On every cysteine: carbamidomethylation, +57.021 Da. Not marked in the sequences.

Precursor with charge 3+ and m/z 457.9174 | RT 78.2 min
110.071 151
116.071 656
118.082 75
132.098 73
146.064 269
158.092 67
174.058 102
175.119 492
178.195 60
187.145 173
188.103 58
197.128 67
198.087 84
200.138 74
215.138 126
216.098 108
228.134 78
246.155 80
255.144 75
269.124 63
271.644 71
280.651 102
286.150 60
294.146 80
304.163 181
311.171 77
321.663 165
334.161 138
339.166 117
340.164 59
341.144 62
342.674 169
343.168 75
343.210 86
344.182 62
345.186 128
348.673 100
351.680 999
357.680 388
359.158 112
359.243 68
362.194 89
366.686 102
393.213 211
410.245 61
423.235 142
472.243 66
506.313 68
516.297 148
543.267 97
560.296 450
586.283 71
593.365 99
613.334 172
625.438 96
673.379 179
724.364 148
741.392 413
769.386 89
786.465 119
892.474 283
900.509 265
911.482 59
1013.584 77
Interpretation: (me2)-DNTINLIHTFR
P(correct): 90%
Modifications: dimethylation on the N-terminus | Molecular formula: C61H98N18O18 | Monoisotopic mass: 1370.7306 Da | Precursor error: -0.2 ppm | Backbone bonds with an ion: 7 of 10 | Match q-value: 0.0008 | Species: Mus musculus
Identified fragments: 116.071: a1 | 175.119: y1 | 560.296: y4 | 900.509: y7 | 673.379: y5 | 110.071: H immonium | 423.235: y3 | 786.465: y6 | 359.158: b3 | 280.651: y4 2+ | 543.267: y4-NH3 | 1013.584: y8 | 271.644: y4-H2O 2+ | 586.283: b5 | 158.092: y1-NH3 | 472.243: b4 | 341.144: b3-H2O

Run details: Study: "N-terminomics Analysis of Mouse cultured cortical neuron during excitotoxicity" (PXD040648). The sample under study is from Mus musculus. Experimental condition: strain: C57BL/6; material: primary cortical neurons (embryonic, 7 days in vitro); medium: neurobasal medium with B27; extract: N-terminal peptide enrichment (TAILS); fraction: fraction 1. Digest: trypsin. Instrument = LTQ Orbitrap; fragmentation = HCD.